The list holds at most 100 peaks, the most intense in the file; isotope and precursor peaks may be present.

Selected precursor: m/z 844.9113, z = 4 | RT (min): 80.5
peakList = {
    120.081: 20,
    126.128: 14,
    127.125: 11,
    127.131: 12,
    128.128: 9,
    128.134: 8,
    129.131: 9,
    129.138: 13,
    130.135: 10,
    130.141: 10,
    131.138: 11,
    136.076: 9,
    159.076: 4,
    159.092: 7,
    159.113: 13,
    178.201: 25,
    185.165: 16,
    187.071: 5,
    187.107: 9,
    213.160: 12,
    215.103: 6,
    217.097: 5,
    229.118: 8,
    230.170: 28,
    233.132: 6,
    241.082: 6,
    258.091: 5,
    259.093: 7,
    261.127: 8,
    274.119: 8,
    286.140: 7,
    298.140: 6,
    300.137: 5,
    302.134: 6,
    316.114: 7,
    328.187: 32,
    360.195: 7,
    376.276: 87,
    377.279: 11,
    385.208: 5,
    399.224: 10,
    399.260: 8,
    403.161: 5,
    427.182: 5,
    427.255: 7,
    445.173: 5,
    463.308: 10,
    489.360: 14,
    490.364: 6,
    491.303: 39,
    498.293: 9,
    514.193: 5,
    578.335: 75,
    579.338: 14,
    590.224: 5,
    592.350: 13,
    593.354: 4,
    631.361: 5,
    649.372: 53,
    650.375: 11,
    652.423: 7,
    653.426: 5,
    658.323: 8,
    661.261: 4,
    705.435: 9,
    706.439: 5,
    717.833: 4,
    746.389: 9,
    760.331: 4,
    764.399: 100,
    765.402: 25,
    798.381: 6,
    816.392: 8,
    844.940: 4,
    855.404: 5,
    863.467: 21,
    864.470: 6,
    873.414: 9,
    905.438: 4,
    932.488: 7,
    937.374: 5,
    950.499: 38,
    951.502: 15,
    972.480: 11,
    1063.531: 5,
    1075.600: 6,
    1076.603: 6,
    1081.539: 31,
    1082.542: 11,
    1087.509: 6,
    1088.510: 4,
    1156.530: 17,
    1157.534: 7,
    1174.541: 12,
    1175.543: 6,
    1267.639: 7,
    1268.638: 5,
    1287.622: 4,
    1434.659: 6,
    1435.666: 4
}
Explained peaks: 120.08 [immonium F], 126.13 [tag reporter], 127.13 [tag reporter], 127.13 [tag reporter], 128.13 [tag reporter], 128.13 [tag reporter], 129.13 [tag reporter], 129.14 [tag reporter], 130.14 [tag reporter], 130.14 [tag reporter], 131.14 [tag reporter], 159.08 [GT internal], 159.11 [SV-CO internal], 185.17 [LV-CO internal], 187.07 [EG internal], 187.11 [SV internal], 213.16 [LV internal], 215.10 [VD internal], 229.12 [VE internal], 230.17 [cleaved tag], 241.08 [EE-H2O internal], 259.09 [EE internal], 286.14 [VDA internal], 302.13 [VDS internal], 316.11 [EEG internal], 376.28 [y1], 377.28 [y1 M+1], 491.30 [y2], 578.34 [y3], 579.34 [y3 M+1], 631.36 [y4-H2O], 649.37 [y4], 650.38 [y4 M+1], 746.39 [y5-H2O], 764.40 [y5], 765.40 [y5 M+1], 863.47 [y6], 864.47 [y6 M+1], 932.49 [y7-H2O], 950.50 [y7], 951.50 [y7 M+1], 1063.53 [y8-H2O], 1081.54 [y8], 1082.54 [y8 M+1], 1267.64 [y10], 1268.64 [y10 M+1]
Peptide call: (+229.16)-DVAC(+57.02)GTGVDSIMLVEEGFSVMSVDASDK(+229.16), fairly high
Formula: C137[13C]8H236N32[15N]2O51S3; Theoretical neutral mass: 3375.6290 Da; Precursor error: -3.8 ppm; Intensity explained: 67%; Bond coverage: 9 of 27; Organism: Mus musculus; Precursor neutral mass: 3375.616 Da; Specificity: one end was not made by the enzyme; Order not fixed by the main ion series: D1-F18, S19-V20

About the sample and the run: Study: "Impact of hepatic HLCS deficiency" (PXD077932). Species of origin: Mus musculus. The sample: run type: fraction series; material: liver; genotype: Hlcs floxed; time: 24 h fasted; tmt mix: eGFP-injected control and iCre-injected Hlcs liver knockout; fraction: 14. Proteins were digested with trypsin. Acquisition: HCD on Orbitrap Fusion Lumos.